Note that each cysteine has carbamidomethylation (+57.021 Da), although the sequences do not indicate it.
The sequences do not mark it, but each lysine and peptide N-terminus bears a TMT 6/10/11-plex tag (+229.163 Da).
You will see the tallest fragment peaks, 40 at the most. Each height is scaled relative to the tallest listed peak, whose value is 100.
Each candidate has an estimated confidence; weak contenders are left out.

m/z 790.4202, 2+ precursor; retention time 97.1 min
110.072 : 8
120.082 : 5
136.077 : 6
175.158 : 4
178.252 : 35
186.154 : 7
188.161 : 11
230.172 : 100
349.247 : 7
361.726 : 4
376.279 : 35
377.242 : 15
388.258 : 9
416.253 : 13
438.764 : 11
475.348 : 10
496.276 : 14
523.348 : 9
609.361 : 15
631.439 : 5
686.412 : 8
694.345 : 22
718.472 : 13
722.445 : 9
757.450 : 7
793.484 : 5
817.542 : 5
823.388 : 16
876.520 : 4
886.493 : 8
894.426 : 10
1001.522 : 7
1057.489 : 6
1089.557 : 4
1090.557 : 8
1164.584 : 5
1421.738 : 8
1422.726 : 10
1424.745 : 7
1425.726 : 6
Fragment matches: 376.279 -> y1 +K, 523.348 -> y2 +F, 686.412 -> y3 +Y, 757.450 -> y4 +A, 886.493 -> y5 +E, 1001.522 -> y6 +D, 1164.584 -> y7 +Y, 416.253 -> b1 +W, 694.345 -> b3 +YD, 823.388 -> b4 +E, 894.426 -> b5 +A, 1057.489 -> b6 +Y, 388.258 -> a1, 120.082 -> immonium F, 136.077 -> immonium Y, 230.172 -> cleaved tag
Likeliest peptide: WYDEAYFK
Reliability: firm, 99%
Mods: only the fixed ones; Error: +8.5 ppm; Bond coverage: 7 of 7; From protein: Fumarate reductase/succinate dehydrogenase flavoprotein domain protein (Dhaf_1103, B8FZT9); Position in protein: 59-66; Taxon: Desulfitobacterium hafniense; Neutral mass: 1578.826 Da

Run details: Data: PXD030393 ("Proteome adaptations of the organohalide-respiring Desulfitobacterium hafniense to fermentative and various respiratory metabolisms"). The sample originates from Desulfitobacterium hafniense DCB-2. Experimental condition: strain: DCB-2; material: cells; extract: OFF-Gel peptide fraction; fraction: 02. Cleaved with trypsin. Instrument = Orbitrap Fusion Lumos; fragmentation = HCD.